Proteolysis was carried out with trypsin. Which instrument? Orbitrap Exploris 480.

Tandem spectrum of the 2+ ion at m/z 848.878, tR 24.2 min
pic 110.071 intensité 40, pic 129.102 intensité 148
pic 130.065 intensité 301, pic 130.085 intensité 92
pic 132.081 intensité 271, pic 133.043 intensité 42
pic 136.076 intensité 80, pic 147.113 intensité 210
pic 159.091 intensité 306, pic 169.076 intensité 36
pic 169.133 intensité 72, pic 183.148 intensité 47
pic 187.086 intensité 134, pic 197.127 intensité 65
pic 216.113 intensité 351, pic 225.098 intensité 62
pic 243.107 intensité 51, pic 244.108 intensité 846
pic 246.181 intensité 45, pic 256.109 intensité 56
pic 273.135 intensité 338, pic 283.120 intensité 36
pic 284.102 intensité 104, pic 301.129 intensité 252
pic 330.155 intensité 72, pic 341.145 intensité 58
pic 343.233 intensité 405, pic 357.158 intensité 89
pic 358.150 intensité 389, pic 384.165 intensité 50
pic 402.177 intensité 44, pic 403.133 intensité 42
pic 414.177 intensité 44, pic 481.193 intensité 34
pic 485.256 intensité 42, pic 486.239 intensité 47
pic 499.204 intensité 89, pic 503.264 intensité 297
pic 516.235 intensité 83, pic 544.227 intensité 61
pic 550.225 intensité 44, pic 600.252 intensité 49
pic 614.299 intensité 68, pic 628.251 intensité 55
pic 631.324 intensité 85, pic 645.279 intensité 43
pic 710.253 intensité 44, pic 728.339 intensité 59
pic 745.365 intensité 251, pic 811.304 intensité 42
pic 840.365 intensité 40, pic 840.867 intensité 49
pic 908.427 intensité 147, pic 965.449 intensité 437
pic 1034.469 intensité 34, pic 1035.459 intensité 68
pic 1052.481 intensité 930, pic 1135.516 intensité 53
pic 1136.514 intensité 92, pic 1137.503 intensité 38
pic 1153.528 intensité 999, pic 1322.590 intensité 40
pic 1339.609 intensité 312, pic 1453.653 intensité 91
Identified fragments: 129.102 -> y1-H2O; 130.085 -> y1-NH3; 133.043 -> imm C(cam); 136.076 -> imm Y; 147.113 -> y1; 159.091 -> imm W; 169.133 -> internal PV-CO; 197.127 -> internal PV; 216.113 -> a2; 243.107 -> internal NQ; 244.108 -> b2; 246.181 -> y2; 273.135 -> internal WN-CO; 301.129 -> internal WN; 330.155 -> a3; 343.233 -> y3; 357.158 -> internal C(cam)PV; 358.150 -> b3; 384.165 -> internal NWT-H2O; 402.177 -> internal NWT; 485.256 -> y4-H2O; 486.239 -> y4-NH3; 503.264 -> y4; 516.235 -> a4; 544.227 -> b4; 614.299 -> y5-NH3; 628.251 -> b5-NH3; 631.324 -> y5; 645.279 -> b5; 728.339 -> y6-NH3; 745.365 -> y6; 840.365 -> prec-NH3 2+; 840.867 -> prec-NH3 2+ M+1; 908.427 -> y7; 965.449 -> y8; 1034.469 -> y9-H2O; 1035.459 -> y9-NH3; 1052.481 -> y9; 1135.516 -> y10-H2O; 1153.528 -> y10; 1322.590 -> y11-NH3; 1339.609 -> y11; 1453.653 -> y12
ID: GWNWTSGYNQC(cam)PVK, confident, 99%
Modified residues: carbamidomethylation on C11; Molecular formula: C76H105N21O22S; Explained intensity: 83%; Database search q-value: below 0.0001; Measured neutral mass: 1695.741 Da